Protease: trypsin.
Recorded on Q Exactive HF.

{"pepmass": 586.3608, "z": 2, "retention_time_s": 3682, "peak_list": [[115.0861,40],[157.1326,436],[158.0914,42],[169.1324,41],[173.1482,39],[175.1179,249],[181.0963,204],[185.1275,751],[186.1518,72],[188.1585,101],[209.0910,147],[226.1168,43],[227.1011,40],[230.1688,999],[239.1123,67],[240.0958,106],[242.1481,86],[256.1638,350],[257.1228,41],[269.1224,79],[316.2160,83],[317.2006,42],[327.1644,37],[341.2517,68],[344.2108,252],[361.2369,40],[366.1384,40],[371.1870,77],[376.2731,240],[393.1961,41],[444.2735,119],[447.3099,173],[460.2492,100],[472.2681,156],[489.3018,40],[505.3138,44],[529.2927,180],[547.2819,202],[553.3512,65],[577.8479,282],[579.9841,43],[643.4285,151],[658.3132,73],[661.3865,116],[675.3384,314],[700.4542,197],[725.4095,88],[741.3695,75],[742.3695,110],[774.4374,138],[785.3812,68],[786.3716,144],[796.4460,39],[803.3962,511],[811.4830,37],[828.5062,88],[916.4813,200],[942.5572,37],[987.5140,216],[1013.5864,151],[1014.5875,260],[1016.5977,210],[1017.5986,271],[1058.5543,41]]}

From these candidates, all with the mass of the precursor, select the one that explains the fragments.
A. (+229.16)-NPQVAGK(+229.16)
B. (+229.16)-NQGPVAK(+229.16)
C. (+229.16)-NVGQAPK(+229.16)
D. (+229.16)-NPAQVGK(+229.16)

B, sequence (+229.16)-NQGPVAK(+229.16).

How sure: 0.99
Peak assignments: tag ion 230.1688, a(1)+ 316.2160, b(1)+ 344.2108, y(1)+ 376.2731, a(2)+ 444.2735, y(2)+ 447.3099, b(2)+ 472.2681, b(3)+ 529.2927, precursor-NH3++ 577.8479, y(4)+ 643.4285, y(5)+ 700.4542, b(5)+ 725.4095, b(6)+ 796.4460, y(6)-NH3+ 811.4830, y(6)+ 828.5062